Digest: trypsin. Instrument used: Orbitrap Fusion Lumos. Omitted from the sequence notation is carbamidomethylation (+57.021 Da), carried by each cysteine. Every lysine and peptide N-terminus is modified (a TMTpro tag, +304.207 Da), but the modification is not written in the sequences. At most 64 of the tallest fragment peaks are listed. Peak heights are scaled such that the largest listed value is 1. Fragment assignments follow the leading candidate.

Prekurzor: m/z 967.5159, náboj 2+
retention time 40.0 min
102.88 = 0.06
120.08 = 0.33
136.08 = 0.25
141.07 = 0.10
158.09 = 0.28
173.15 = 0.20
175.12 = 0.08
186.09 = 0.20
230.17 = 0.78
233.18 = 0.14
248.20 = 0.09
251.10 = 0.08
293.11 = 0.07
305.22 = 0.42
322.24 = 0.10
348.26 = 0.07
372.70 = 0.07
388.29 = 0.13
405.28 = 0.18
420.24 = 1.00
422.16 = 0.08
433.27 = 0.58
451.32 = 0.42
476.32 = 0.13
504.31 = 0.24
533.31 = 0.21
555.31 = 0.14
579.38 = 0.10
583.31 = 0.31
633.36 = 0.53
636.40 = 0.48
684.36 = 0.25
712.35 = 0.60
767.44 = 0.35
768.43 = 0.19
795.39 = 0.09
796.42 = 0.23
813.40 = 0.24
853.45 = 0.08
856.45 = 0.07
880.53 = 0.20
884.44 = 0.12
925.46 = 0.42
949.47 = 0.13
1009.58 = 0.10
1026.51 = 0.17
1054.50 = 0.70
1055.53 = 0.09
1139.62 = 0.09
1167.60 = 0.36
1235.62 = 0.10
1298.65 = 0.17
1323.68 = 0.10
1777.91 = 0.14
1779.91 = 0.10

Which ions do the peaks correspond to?
1054.50 -> b6; 433.27 -> b1; 633.36 -> b3; 636.40 -> y3; 305.22 -> intact tag; 925.46 -> b5; 451.32 -> y1; 1167.60 -> b7; 767.44 -> y4; 158.09 -> int. GQ-CO; 136.08 -> imm Y; 504.31 -> b2; 796.42 -> b4; 186.09 -> int. GQ; 880.53 -> y5; 405.28 -> a1; 1026.51 -> a6; 1298.65 -> b8; 476.32 -> a2; 579.38 -> y2; 1009.58 -> y6; 293.11 -> int. EY

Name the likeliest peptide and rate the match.
- QAEYEELMGQK: 99%

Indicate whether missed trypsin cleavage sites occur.
There are none.

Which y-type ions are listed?
y1, y2, y3, y4, y5 and y6.